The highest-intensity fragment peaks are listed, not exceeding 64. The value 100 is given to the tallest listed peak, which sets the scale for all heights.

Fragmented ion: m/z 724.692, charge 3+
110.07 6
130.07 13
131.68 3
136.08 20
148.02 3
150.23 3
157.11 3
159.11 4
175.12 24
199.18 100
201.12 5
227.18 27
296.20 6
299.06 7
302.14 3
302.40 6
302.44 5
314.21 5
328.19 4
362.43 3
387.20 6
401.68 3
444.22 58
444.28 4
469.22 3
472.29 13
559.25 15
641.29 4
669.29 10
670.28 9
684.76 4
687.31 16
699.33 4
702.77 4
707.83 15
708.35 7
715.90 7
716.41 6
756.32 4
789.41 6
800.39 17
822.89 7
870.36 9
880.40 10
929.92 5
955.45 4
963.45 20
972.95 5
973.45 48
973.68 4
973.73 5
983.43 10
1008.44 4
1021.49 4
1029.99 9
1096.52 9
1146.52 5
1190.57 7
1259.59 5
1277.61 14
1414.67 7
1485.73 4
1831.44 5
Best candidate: LISVDTEHSNIYLQN[Deamidated]GPDR (99%)
Modified residues: deamidation on N15; Monoisotopic mass: 2171.0495 Da; Explained intensity: 74%; Backbone bonds with an ion: 16 of 18; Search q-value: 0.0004; Protein: Ceruloplasmin (CP, P00450); Protein positions: 44-62; Species: Homo sapiens; Measured neutral mass: 2171.054 Da
Annotated peaks:
110.07 immonium H
136.08 immonium Y
157.11 y1-H2O
175.12 y1
199.18 a2
201.12 int IS
227.18 b2
296.20 b3-H2O
302.14 int SVD
314.21 b3
387.20 y3
444.22 y4
559.25 y5
669.29 y6-H2O
670.28 y6-NH3
687.31 y6
699.33 y12-NH3 2+
707.83 y12 2+
800.39 y7
822.89 y14 2+
880.40 y15 2+
929.92 y16 2+
963.45 y8
973.45 y17 2+
1029.99 y18 2+
1096.52 b10
1190.57 y10
1259.59 y11-H2O
1277.61 y11
1414.67 y12

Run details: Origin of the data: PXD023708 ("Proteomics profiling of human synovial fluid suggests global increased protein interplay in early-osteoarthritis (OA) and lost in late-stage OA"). Organism: Homo sapiens. Digestion protease: trypsin. Fragment spectra were generated by HCD and measured on Q Exactive HF-X.